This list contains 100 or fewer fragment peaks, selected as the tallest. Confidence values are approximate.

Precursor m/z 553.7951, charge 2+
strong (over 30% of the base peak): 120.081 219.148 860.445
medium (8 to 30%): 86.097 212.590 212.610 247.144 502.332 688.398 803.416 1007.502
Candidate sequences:
* VFGDADLLTR - confident
Calculated monoisotopic mass: 1105.5768 Da
Mass error: -1.0 ppm
Matched intensity: 91%
Backbone bonds with an ion: 5 of 9
Order not fixed by the main ion series: A5-D6, L7-R10
Marked peaks: 86.097 -> L/I immonium, 120.081 -> F immonium, 219.148 -> a2, 247.144 -> b2, 502.332 -> y4, 688.398 -> y6, 803.416 -> y7, 860.445 -> y8, 1007.502 -> y9

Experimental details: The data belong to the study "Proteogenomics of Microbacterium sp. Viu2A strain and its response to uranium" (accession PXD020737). Organism(s): Microbacterium sp. Recorded for this sample: strain: Viu2A. Digestion enzyme: trypsin. The mass spectrometer was Q Exactive HF.